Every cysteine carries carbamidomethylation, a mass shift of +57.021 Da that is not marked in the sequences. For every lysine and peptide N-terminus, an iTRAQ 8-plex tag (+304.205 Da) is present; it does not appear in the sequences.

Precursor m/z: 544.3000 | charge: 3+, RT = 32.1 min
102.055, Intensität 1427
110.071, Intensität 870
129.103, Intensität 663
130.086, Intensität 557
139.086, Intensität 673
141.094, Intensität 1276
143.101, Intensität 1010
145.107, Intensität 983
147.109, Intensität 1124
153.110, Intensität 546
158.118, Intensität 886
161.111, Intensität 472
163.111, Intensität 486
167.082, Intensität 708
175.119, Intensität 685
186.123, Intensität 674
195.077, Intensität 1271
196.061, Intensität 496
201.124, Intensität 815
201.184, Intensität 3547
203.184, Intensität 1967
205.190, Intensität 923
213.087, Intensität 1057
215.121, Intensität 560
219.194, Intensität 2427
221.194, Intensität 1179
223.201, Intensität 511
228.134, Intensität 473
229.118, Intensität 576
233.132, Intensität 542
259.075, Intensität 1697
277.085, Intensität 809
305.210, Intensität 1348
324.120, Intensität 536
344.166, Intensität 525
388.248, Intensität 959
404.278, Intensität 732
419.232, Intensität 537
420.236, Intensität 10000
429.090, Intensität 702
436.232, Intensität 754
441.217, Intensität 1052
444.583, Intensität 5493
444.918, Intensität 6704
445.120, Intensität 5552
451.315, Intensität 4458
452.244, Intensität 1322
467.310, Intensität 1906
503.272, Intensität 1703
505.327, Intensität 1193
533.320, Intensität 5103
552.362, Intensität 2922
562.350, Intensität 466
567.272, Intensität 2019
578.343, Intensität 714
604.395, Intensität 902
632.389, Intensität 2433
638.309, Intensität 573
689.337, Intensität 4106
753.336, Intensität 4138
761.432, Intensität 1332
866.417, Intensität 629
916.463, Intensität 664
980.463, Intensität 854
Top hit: M[+15.9949]DADINVTK, 0.99
Modified residues: oxidation on M1
Molecular formula: C55[13C]14H119N17[15N]2O23S
Theoretical neutral mass: 1629.8857 Da
Backbone bonds with an ion: 8 of 8
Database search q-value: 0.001
Protein: Formin-binding protein 1 (Fnbp1, Q8R511)
Protein positions: 158-166
Order taken from the database: none
Annotation: 451.315: y1 +K, 552.362: y2 +T, 452.244: b1 +M[+15.9949], 567.272: b2 +D, 638.309: b3 +A, 753.336: b4 +D, 866.417: b5 +I, 980.463: b6 +N, 503.272: b2-CH4SO, 689.337: b4-CH4SO, 916.463: b6-CH4SO, 305.210: cleaved tag

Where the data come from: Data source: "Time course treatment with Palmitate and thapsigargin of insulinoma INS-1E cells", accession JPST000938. This one is from Rattus rattus. Experimental condition: material: INS-1E insulinoma cells; strain: INS-1E. The enzyme used for digestion was trypsin. MS/MS on LTQ Orbitrap Velos, fragmentation by HCD.